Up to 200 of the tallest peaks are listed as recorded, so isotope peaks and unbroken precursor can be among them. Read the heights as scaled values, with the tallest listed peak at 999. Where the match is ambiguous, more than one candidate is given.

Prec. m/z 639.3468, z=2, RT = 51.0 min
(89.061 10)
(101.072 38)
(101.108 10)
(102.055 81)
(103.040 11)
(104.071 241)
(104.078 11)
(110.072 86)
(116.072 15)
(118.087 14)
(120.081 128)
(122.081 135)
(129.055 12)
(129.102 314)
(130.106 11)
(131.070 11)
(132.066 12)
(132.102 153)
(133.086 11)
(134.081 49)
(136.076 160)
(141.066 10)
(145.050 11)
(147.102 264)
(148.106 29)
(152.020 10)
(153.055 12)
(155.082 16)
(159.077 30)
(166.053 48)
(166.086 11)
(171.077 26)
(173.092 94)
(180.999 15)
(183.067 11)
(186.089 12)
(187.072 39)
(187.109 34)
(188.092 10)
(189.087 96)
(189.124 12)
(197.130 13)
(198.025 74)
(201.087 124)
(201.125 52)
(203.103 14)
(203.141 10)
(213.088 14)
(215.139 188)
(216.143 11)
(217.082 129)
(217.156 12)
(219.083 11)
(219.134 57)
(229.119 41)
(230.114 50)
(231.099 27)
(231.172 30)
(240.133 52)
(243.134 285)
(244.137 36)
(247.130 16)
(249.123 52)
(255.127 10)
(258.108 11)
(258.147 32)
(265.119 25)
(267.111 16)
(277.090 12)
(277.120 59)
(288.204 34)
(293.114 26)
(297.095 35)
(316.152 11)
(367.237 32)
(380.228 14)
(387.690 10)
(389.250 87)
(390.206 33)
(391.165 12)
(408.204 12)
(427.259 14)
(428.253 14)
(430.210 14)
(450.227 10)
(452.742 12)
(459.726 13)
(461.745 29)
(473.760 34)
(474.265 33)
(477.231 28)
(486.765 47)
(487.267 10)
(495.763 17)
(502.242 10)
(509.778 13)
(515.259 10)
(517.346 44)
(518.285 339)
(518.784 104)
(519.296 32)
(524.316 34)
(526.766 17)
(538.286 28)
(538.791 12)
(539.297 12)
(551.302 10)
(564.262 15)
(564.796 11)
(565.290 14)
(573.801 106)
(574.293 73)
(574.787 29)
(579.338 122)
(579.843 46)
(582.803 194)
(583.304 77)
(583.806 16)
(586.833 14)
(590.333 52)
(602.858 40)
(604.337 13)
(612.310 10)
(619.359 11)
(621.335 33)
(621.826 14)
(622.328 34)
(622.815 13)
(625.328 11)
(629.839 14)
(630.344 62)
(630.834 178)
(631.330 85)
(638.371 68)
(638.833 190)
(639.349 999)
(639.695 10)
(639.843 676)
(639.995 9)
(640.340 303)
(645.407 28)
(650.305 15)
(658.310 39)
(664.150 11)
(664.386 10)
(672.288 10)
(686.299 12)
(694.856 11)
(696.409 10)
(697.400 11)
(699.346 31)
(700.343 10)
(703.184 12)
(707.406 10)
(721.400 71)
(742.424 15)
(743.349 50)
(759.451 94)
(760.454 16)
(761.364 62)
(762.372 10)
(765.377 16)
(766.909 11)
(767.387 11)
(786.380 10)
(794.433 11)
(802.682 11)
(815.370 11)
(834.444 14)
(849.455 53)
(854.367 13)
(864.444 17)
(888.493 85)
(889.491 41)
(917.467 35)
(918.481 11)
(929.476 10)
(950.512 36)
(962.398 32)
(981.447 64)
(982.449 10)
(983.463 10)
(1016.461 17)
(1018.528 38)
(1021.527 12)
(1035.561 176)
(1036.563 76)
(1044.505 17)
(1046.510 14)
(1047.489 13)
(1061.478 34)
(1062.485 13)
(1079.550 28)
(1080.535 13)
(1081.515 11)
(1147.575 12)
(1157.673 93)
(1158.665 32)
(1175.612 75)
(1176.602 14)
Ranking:
1) LEFENQKTRL, very high, 99%
PTMs: none | Calculated monoisotopic mass: 1276.6776 Da | Intensity explained: 39% | Backbone bonds with an ion: 9 of 9 | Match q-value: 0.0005 | Protein match: Structural maintenance of chromosomes protein 1A (SMC1A, Q14683) | Position in protein: 808-817 | Taxon: Homo sapiens | Measured neutral mass: 1276.679 Da | Order taken from the database: none
Matched peaks:
132.102	y1
288.204	y2
389.250	y3
517.346	y4
645.407	y5
759.451	y6
380.228	y6++
888.493	y7
1035.561	y8
518.285	y8++
582.803	y9++
243.134	b2
390.206	b3
573.801	b9++
742.424	y6-NH3
1018.528	y8-NH3
1147.575	y9-NH3
574.293	y9-NH3++
564.796	b9-H2O++
565.290	b9-NH3++
215.139	a2
630.344	precursor-H2O++
630.834	precursor-NH3++
639.349	precursor++
391.165	FEN internal
101.072	immonium Q
101.108	immonium K
102.055	immonium E
120.081	immonium F
216.143	a2 iso1
244.137	b2 iso1
518.784	y8++ iso1
583.304	y9++ iso1
583.806	y9++ iso2
631.330	precursor-NH3++ iso1
760.454	y6 iso1
889.491	y7 iso1
1036.563	y8 iso1

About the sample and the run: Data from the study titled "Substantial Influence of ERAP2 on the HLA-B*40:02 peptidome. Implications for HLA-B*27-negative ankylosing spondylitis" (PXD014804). The material is from Homo sapiens. The sample: strain: HMy2.C1R transfected with HLA-B*40:02; material: B lymphoblastoid cells; extract: HLA class I-bound peptides (W6/32 immunoaffinity, acid elution). The peptides were not produced by a protease digestion step. Acquisition details: instrument Q Exactive, fragmentation HCD.